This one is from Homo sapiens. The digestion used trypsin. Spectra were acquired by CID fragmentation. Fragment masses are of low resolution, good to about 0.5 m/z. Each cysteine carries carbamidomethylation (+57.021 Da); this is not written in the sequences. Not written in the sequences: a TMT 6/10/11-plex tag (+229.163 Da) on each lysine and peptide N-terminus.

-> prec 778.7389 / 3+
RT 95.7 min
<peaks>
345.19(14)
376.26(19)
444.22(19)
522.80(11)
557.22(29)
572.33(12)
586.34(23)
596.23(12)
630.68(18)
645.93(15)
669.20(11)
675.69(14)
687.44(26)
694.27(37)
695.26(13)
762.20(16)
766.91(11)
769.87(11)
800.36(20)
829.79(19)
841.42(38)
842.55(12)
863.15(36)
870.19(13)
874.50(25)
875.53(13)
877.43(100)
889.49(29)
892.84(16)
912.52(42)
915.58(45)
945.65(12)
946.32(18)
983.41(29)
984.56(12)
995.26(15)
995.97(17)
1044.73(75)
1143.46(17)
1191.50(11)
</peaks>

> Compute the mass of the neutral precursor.
The expression (m/z − 1.00728) × 3 evaluates to 2333.195 Da.

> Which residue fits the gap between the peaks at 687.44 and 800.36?
That is a gap of 112.92, so it matches leucine or isoleucine (L/I) (residue mass 113.08).

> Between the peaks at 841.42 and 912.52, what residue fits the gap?
Observed difference: 71.10. Matching residue: alanine (A). Residue mass: 71.04.

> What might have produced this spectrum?
DGALTLDEFCAAFHLVVAR (99%)

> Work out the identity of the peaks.
444.22 y4; 557.22 y5; 694.27 y6; 841.42 y7; 912.52 y8; 983.41 y9; 1143.46 y10; 572.33 y10^2; 645.93 y11^2; 586.34 b4; 687.44 b5; 800.36 b6; 915.58 b7; 1191.50 b9; 596.23 b9^2; 889.49 b14^2; 946.32 b15^2; 345.19 y3 or b1; 995.26 y18^2 or b16^2; 1044.73 b17^2 or b8; 695.26 y6 13C; 842.55 y7 13C; 984.56 y9 13C

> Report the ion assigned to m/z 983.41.
At m/z 983.41 the ion is y9, which denotes the last 9 residues (AAFHLVVAR), charge 1+.

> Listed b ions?
b4, b5, b6, b7, b9, b14 and b15.